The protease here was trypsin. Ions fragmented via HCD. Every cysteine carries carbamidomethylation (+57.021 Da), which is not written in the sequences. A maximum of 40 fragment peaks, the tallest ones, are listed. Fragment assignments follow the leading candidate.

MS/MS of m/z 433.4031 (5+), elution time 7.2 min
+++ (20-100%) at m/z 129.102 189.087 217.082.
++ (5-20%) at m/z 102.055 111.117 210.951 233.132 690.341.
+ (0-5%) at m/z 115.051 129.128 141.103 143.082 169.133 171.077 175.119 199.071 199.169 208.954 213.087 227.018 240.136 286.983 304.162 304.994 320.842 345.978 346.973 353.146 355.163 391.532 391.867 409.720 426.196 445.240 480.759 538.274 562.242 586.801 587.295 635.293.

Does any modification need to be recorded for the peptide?
Yes. To be listed: oxidation on M1.

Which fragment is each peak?
175.119 y1, 304.162 y2, 562.242 y4, 690.341 y5, 409.720 y6 2+, 445.240 y7 2+, 480.759 y8 2+, 320.842 y8 3+, 538.274 y9 2+, 586.801 y10 2+, 391.532 y10 3+, 426.196 b5-CH4SO, 233.132 a2, 102.055 immonium E, 391.867 y10 3+ isotope

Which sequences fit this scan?
  M[Oxidation]LGGDEEKDPDAAKKEEER (99%)

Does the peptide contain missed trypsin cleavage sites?
3, namely after K8, K14 and K15.

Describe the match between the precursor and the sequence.
Calculated m/z: 433.4032; error: -0.3 ppm.

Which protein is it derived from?
Complexin-1 (CPLX1, O14810), residues 19 to 37.

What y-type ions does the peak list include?
y1, y2, y4, y5, y6, y7, y8, y9 and y10.